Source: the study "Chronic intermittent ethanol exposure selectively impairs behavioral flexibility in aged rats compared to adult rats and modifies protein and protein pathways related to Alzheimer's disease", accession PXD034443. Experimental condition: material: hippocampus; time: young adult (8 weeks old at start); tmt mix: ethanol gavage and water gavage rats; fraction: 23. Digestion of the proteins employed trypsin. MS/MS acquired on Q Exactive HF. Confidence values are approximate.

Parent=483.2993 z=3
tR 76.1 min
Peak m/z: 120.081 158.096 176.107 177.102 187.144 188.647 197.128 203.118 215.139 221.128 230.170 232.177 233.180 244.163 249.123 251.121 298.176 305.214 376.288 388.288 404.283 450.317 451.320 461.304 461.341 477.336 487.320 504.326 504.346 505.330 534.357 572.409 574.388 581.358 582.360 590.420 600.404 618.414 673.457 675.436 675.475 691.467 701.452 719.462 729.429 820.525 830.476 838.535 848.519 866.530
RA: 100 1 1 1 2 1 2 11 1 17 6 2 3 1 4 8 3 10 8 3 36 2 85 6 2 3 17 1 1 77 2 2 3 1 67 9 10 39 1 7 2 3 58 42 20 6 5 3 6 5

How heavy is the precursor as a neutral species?
1446.876 Da, calculated as (m/z − 1.00728) × 3.

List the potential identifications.
(+304.21)-VTITFMK(+304.21)
Match probability: 0.99

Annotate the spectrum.
immonium F = 120.081, int TI-CO = 187.144, int TI-H2O = 197.128, int TI = 215.139, int TF-CO = 221.128, int TF = 249.123, cleaved tag = 305.214, a1 = 376.288, b1 = 404.283, y1 = 451.320, a2 = 477.336, b2-H2O = 487.320, b2 = 505.330, y2 = 582.360, a3 = 590.420, b3-H2O = 600.404, b3 = 618.414, a4 = 691.467, b4-H2O = 701.452, b4 = 719.462, y3 = 729.429, y4 = 830.476, a5 = 838.535, b5-H2O = 848.519, b5 = 866.530

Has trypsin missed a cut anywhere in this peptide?
No, none.